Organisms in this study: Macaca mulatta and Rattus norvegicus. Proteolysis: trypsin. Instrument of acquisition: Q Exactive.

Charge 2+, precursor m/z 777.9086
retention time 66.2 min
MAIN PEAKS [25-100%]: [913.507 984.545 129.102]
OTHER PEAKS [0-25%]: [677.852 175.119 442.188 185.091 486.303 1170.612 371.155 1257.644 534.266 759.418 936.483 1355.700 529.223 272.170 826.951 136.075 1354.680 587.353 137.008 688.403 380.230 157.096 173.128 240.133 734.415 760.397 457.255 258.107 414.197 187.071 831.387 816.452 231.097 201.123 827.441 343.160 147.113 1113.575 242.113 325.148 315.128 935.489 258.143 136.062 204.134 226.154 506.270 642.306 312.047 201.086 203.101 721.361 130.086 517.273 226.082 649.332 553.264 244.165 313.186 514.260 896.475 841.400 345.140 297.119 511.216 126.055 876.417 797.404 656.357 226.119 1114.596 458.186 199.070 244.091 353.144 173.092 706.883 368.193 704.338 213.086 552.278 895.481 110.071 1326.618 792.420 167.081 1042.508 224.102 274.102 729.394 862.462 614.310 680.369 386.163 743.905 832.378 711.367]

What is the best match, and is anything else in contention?
1. ISPSGEAPQTTPTLR (0.99)

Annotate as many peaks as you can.
175.119 (y1+) | 486.303 (y4+) | 587.353 (y5+) | 688.403 (y6+) | 816.452 (y7+) | 913.507 (y8+) | 457.255 (y8++) | 984.545 (y9+) | 1113.575 (y10+) | 1170.612 (y11+) | 1257.644 (y12+) | 1354.680 (y13+) | 677.852 (y13++) | 721.361 (y14++) | 201.123 (b2+) | 642.306 (b7+) | 896.475 (y8-NH3+) | 553.264 (b6-H2O+) | 173.128 (a2+) | 614.310 (a7+) | 157.096 (int. SP-CO) | 167.081 (int. SP-H2O) | 173.092 (int. EA-CO) | 185.091 (int. SP) | 187.071 (int. GE) | 201.086 (int. EA) | 203.101 (int. TT) | 224.102 (int. PSG-H2O) | 226.119 (int. PQ) | 242.113 (int. PSG) | 258.107 (int. GEA) | 274.102 (int. SGE) | 345.140 (int. SGEA) | 371.155 (int. PSGE)

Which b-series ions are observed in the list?
b2 and b7.

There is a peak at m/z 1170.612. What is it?
m/z 1170.612 is identified as y11+, representing the last 11 residues (GEAPQTTPTLR), charge 1+.